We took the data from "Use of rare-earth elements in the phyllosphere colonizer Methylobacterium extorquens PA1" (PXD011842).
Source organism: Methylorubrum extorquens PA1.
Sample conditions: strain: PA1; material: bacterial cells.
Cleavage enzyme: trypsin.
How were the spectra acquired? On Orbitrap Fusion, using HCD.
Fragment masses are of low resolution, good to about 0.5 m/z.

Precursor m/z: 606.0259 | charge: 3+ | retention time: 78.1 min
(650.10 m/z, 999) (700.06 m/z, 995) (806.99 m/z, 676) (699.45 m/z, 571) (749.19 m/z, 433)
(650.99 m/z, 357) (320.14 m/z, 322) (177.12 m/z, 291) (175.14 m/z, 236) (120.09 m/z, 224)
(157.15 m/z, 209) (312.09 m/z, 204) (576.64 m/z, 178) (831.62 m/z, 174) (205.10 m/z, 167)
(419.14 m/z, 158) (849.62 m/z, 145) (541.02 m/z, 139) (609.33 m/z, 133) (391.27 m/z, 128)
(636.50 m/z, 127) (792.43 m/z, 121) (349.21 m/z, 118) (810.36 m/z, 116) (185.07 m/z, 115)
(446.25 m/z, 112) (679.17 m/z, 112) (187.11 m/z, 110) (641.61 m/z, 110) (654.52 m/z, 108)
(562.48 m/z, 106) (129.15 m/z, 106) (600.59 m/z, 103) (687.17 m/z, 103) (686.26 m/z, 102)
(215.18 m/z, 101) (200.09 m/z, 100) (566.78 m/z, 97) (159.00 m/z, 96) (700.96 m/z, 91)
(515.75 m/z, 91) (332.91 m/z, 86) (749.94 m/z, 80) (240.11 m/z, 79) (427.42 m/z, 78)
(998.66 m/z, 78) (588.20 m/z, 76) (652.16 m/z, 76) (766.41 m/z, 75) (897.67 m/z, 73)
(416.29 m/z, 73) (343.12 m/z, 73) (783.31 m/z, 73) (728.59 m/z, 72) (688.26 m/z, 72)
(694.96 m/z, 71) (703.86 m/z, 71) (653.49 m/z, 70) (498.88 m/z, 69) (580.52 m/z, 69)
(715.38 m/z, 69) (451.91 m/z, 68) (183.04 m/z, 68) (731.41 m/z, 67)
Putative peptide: GFDVVFANILARPLKR, probability 99%
Modified residues: none; Molecular formula: C85H138N24O20; Monoisotopic mass: 1815.0519 Da; Precursor error: +2.2 ppm; Intensity explained: 46%; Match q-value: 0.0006; Protein: Ribosomal protein L11 methyltransferase (prmA, A0AAX3WGF6); Position in protein: 227-242; Taxon: Methylorubrum extorquens; Order taken from the database: G1-F2, N8-I9, L10-P13, L14-K15
Assignments:
(650.10 m/z, 999) [y11^2+] (700.06 m/z, 995) [n/a] (806.99 m/z, 676) [y14^2+] (699.45 m/z, 571) [y12^2+] (749.19 m/z, 433) [y13^2+]
(650.99 m/z, 357) [n/a] (320.14 m/z, 322) [b3] (177.12 m/z, 291) [a2] (175.14 m/z, 236) [y1] (120.09 m/z, 224) [Imm-F]
(157.15 m/z, 209) [y1-18] (312.09 m/z, 204) [n/a] (576.64 m/z, 178) [y10^2+] (831.62 m/z, 174) [n/a] (205.10 m/z, 167) [b2]
(419.14 m/z, 158) [b4] (849.62 m/z, 145) [n/a] (541.02 m/z, 139) [y9^2+] (609.33 m/z, 133) [n/a] (391.27 m/z, 128) [n/a]
(636.50 m/z, 127) [n/a] (792.43 m/z, 121) [n/a] (349.21 m/z, 118) [n/a] (810.36 m/z, 116) [n/a] (185.07 m/z, 115) [n/a]
(446.25 m/z, 112) [n/a] (679.17 m/z, 112) [n/a] (187.11 m/z, 110) [b2-18] (641.61 m/z, 110) [n/a] (654.52 m/z, 108) [n/a]
(562.48 m/z, 106) [n/a] (129.15 m/z, 106) [n/a] (600.59 m/z, 103) [n/a] (687.17 m/z, 103) [n/a] (686.26 m/z, 102) [n/a]
(215.18 m/z, 101) [n/a] (200.09 m/z, 100) [n/a] (566.78 m/z, 97) [n/a] (159.00 m/z, 96) [n/a] (700.96 m/z, 91) [n/a]
(515.75 m/z, 91) [n/a] (332.91 m/z, 86) [n/a] (749.94 m/z, 80) [n/a] (240.11 m/z, 79) [n/a] (427.42 m/z, 78) [y7^2+]
(998.66 m/z, 78) [n/a] (588.20 m/z, 76) [n/a] (652.16 m/z, 76) [n/a] (766.41 m/z, 75) [n/a] (897.67 m/z, 73) [n/a]
(416.29 m/z, 73) [y3] (343.12 m/z, 73) [n/a] (783.31 m/z, 73) [n/a] (728.59 m/z, 72) [n/a] (688.26 m/z, 72) [n/a]
(694.96 m/z, 71) [n/a] (703.86 m/z, 71) [n/a] (653.49 m/z, 70) [n/a] (498.88 m/z, 69) [n/a] (580.52 m/z, 69) [n/a]
(715.38 m/z, 69) [n/a] (451.91 m/z, 68) [n/a] (183.04 m/z, 68) [n/a] (731.41 m/z, 67) [n/a]